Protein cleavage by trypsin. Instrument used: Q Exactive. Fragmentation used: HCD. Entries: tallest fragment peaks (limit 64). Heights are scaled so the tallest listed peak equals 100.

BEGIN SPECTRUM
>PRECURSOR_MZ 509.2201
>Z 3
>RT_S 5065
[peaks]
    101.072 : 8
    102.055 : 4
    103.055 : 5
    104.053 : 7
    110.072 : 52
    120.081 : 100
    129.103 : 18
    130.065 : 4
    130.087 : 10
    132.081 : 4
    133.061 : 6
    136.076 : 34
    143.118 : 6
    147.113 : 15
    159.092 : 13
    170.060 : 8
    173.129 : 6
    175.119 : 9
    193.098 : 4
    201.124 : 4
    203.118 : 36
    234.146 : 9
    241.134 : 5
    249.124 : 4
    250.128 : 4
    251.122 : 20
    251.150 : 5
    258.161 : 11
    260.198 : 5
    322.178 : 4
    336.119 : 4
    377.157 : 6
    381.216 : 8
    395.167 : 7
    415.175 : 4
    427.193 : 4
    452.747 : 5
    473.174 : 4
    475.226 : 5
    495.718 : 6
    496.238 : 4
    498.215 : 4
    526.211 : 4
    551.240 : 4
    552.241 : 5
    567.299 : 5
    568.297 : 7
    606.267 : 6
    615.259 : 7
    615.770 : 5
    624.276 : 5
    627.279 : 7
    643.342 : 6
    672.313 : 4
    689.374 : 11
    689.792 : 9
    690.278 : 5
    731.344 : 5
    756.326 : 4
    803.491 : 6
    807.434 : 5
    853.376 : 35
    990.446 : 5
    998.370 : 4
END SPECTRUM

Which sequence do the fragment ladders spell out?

Precursor at m/z 509.2201 and 3+, hence neutral mass 1524.638 Da.

y ions read from the C-terminal end; the starting point is water plus a proton (19.018):
y1 147.113: +128.095 = K
y2 234.146: +87.033 = S
y3 381.216: +147.070 = F
y4 496.238: +115.022 = D
y5 627.279: +131.041 = M
y6 756.326: +129.047 = E
y7 853.376: +97.050 = P
y8 990.446: +137.070 = H
Mass difference, last y ion to MH+: 535.20 = a stretch of undetermined residues

That gives (535.20 Da)HPEMDFSK; these steps do not settle the rest.

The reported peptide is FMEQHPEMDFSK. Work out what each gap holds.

535.20: FMEQ, 535.210 by calculation
Total: 1524.638 Da calculated, 1524.638 Da from the precursor.

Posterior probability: 0.99
Annotation:
ion	m/z
imm Q	101.072
imm E	102.055
imm M	104.053
imm H	110.072
imm F	120.081
y1-H2O	129.103
y1-NH3	130.087
y1	147.113
y2	234.146
a2	251.122
b6-NH3^2+	377.157
y3	381.216
internal EQH	395.167
y7^2+	427.193
internal PEMD	473.174
y8^2+	495.718
y4	496.238
internal MEQH	526.211
y9-NH3^2+	551.240
y10-H2O^2+	615.259
y10-NH3^2+	615.770
y10^2+	624.276
y5	627.279
y11^2+	689.792
b11^2+	690.278
y6	756.326
y7	853.376
y8	990.446